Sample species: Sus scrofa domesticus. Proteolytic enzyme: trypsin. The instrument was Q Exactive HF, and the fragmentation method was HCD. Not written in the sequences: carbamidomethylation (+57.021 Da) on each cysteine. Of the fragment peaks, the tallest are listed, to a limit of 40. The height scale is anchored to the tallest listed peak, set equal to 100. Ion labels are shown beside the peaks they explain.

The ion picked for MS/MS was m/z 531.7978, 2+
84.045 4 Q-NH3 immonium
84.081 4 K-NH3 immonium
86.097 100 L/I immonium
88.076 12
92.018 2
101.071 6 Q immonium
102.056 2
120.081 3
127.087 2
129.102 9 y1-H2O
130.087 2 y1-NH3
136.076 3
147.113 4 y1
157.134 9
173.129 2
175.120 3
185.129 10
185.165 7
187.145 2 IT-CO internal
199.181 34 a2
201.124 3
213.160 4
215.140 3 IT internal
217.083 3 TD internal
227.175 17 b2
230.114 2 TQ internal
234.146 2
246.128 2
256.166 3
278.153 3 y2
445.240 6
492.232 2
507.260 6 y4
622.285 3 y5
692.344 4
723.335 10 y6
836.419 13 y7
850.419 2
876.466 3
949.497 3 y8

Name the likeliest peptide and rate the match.
ILITDTQMK
Confidence: 0.99
Alternative assignments: -
Likely co-fragmented peptide: LAALSIEESK, 2+, precursor 530.80. Ions: b2 (185.129) | y2 (234.146) | b3 (256.166) | y4 (492.232) | y6 (692.344) | y8 (876.466)